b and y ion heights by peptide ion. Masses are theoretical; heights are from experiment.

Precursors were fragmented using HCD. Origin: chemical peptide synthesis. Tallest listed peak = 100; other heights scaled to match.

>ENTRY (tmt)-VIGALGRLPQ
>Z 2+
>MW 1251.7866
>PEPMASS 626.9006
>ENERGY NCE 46
m/z|Rel. Int.|assignment
147.08|33.0|y1
244.13|100.0|y2
329.24|80.0|b1
357.21|10.0|y3
442.32|33.0|b2
448.80|19.0|b7^2+
499.34|54.0|b3
513.31|4.0|y4
570.38|98.0|b4
683.47|33.0|b5
740.49|28.0|b6
754.46|5.0|y7
811.48|23.0|y8
924.56|23.0|y9

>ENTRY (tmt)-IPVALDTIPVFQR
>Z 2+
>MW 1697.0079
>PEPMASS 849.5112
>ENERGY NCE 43
m/z|Rel. Int.|assignment
175.12|38.0|y1
303.18|9.0|y2
343.25|100.0|b1
440.31|7.0|b2
450.25|10.0|y3
539.38|13.0|b3
549.31|3.0|y4
580.33|4.0|y10^2+
610.41|14.0|b4
646.37|42.0|y5
723.50|4.0|b5
759.45|10.0|y6
838.52|14.0|b6
860.50|61.0|y7
939.57|7.0|b7
975.53|9.0|y8
1052.66|2.0|b8
1088.61|6.0|y9
1159.65|11.0|y10
1258.72|5.0|y11
1355.77|49.0|y12

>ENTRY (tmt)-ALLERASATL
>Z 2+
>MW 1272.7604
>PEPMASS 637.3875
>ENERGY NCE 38
m/z|Rel. Int.|assignment
132.10|20.0|y1
233.15|86.0|y2
301.21|100.0|b1
304.19|3.0|y3
406.76|83.0|b5^2+
414.29|75.0|b2
442.28|16.0|b6^2+
485.80|28.0|b7^2+
521.32|39.0|b8^2+
527.38|82.0|b3
571.84|84.0|b9^2+
618.36|55.0|y6
656.42|75.0|b4
747.40|24.0|y7
860.48|43.0|y8
970.59|3.0|b7
973.57|53.0|y9
1041.63|5.0|b8
1142.67|3.0|b9

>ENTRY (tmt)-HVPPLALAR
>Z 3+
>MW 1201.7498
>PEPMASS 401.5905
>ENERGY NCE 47
m/z|Rel. Int.|assignment
175.12|28.0|y1
184.12|5.0|b1^2+
233.65|1.0|b2^2+
246.16|6.0|y2
282.18|26.0|b3^2+
359.24|5.0|y3
367.23|100.0|b1
369.24|1.0|y7^2+
430.28|18.0|y4
466.30|32.0|b2
543.36|12.0|y5
640.41|11.0|y6

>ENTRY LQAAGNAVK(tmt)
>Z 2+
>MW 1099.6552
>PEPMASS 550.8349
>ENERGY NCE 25
m/z|Rel. Int.|assignment
242.15|97.0|b2
313.19|58.0|b3
376.28|100.0|y1
384.22|35.0|b4
430.26|46.0|y7^2+
441.25|15.0|b5
475.34|96.0|y2
494.29|18.0|y8^2+
546.38|55.0|y3
555.29|17.0|b6
626.33|33.0|b7
660.42|27.0|y4
717.45|79.0|y5
725.39|13.0|b8
788.48|54.0|y6
859.52|92.0|y7

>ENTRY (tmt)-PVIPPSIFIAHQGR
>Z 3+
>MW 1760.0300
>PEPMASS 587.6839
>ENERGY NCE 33
m/z|Rel. Int.|assignment
175.12|3.0|y1
232.14|4.0|y2
249.13|9.0|y4^2+
284.65|10.0|y5^2+
341.19|9.0|y6^2+
360.20|10.0|y3
414.73|15.0|y7^2+
426.29|22.0|b2
471.27|4.0|y8^2+
497.26|29.0|y4
539.38|100.0|b3
563.31|5.0|y10^2+
568.30|52.0|y5
611.84|25.0|y11^2+
636.43|1.0|b4
681.38|28.0|y6
820.51|17.0|b6
828.45|27.0|y7
933.60|14.0|b7
941.53|4.0|y8
1028.56|5.0|y9
1080.67|5.0|b8
1125.62|7.0|y10
1222.67|2.0|y11

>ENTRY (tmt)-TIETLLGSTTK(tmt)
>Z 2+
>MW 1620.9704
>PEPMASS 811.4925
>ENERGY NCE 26
m/z|Rel. Int.|assignment
331.22|32.0|b1
376.28|24.0|y1
444.30|34.0|b2
477.32|22.0|y2
573.34|50.0|b3
578.37|18.0|y3
646.39|3.0|y10^2+
665.40|26.0|y4
674.39|30.0|b4
722.42|100.0|y5
787.48|64.0|b5
835.51|68.0|y6
900.56|74.0|b6
948.59|23.0|y7
957.58|22.0|b7
1044.61|14.0|b8
1049.64|42.0|y8
1145.66|6.0|b9
1178.68|31.0|y9
1291.77|26.0|y10

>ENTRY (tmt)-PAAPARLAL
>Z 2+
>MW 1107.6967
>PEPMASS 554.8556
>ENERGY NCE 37
m/z|Rel. Int.|assignment
132.10|9.0|y1
203.14|19.0|y2
316.22|2.0|y3
327.22|2.0|b1
397.25|71.0|b6^2+
398.26|33.0|b2
453.79|12.0|b7^2+
469.30|100.0|b3
472.32|3.0|y4
489.31|21.0|b8^2+
543.36|2.0|y5
566.35|3.0|b4
637.39|17.0|b5
640.41|30.0|y6
711.45|18.0|y7
782.49|16.0|y8
793.49|1.0|b6